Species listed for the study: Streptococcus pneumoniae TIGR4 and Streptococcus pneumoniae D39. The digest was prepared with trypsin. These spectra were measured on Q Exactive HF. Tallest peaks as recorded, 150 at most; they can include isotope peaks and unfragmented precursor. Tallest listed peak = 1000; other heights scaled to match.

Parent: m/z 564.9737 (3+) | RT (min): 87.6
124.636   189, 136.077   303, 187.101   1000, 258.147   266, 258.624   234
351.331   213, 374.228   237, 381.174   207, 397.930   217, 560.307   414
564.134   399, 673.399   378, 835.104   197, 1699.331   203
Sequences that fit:
1. DVLSVETYLLGEVQK, 60%
2. anything else, 40%
Peak labels: 560.307 = y5+ | 673.399 = y6+ | 136.077 = imm(Y) | 258.147 = y2-NH3+